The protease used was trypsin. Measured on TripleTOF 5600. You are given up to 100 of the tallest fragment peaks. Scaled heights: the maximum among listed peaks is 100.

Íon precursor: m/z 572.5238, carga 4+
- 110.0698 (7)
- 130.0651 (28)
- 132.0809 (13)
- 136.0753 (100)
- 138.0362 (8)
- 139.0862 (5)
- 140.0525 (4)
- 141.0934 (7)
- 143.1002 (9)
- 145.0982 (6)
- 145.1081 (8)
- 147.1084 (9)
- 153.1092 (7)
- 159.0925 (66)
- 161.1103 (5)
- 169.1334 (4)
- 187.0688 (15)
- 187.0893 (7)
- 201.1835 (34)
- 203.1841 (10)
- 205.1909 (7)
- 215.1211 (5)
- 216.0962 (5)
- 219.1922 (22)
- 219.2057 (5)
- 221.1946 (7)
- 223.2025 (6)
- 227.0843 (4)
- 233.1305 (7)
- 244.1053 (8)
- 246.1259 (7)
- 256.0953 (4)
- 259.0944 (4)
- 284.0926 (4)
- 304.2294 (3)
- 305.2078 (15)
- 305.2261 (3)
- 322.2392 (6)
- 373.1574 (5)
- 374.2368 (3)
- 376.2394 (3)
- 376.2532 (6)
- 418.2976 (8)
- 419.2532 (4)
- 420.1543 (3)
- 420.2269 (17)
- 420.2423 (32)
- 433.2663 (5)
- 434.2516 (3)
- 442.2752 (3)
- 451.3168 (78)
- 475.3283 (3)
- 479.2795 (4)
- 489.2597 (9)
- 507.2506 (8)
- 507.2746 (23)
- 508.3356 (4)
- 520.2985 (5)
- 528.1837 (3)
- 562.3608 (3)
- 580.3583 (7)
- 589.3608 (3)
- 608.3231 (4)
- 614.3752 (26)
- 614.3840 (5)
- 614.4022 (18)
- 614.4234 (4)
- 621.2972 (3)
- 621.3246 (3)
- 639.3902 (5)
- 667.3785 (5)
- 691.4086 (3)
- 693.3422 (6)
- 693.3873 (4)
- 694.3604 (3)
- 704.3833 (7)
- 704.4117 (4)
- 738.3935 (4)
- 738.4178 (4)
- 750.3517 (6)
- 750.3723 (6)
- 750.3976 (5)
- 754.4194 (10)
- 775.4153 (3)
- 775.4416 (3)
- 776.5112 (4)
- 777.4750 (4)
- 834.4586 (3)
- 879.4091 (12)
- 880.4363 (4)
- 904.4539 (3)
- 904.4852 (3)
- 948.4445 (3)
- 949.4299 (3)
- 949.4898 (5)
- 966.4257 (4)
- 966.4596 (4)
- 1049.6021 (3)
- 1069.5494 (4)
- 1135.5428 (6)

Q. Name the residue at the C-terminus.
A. Lysine, i.e. K.

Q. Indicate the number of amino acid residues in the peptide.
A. Its length is 14 residues.

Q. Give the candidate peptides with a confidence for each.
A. [+304.2054]-N[+0.9840]SWGESWGEDGYYK[+304.2054], probability 98%

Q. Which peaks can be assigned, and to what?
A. 136.0753 Imm-Y, 451.3168 y1, 159.0925 Imm-W, 420.2423 b1, 507.2746 b2, 879.4091 b5, 489.2597 b2-H2O, 750.3723 b4, 1135.5428 y7, 693.3422 b3, 614.3840 y2, 949.4898 y5, 966.4596 b6, 479.2795 a2, 948.4445 b6-H2O, 834.4586 y4, 949.4299 b6-NH3

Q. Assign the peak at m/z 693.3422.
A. The peak at m/z 693.3422 is the ion b3, which here means the first 3 residues (NSW), charge 1+.

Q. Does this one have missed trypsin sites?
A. No.

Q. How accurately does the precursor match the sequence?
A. Against the calculated m/z of 572.5245, the error is -1.3 ppm.

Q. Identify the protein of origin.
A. Cysteine proteinase (Ahy_B06g079858, A0A444YGD5), residues 320 to 333.